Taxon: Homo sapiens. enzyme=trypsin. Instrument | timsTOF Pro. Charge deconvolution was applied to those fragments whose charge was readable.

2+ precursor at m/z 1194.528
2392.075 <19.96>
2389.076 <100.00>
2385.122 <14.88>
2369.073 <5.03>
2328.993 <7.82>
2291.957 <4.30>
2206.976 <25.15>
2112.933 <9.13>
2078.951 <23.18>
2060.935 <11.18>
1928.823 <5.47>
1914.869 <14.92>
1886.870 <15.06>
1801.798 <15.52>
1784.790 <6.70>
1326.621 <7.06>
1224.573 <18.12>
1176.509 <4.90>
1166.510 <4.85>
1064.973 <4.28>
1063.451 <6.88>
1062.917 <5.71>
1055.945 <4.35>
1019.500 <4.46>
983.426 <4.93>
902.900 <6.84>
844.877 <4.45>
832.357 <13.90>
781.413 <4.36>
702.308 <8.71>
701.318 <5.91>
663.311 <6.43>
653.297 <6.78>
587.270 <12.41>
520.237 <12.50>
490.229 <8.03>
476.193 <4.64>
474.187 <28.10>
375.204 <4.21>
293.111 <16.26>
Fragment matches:
474.19	y3
587.27	y4
701.32	y6
832.36	y7
1063.45	y10
375.20	b3
490.23	b4
653.30	b5
1224.57	b10
663.31	b11++
1801.80	b17
1914.87	b18
2206.98	b20
293.11	y2-H2O
1055.95	y19-NH3++
1784.79	b17-NH3
2060.94	b19-NH3
1886.87	a18
Best match: FINDYGTHYITSGSMGGIYEY [99%]
Matched intensity: 45%
Backbone bonds with an ion: 10 of 20
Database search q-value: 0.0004
Source protein: Complement component C8 alpha chain (C8A, P07357)
Position in protein: 333-353
Measured neutral mass: 2387.041 Da
Termini: one end was not made by the enzyme
Order taken from the database: F1-N3, G6-I10, S12-S14, Y19-E20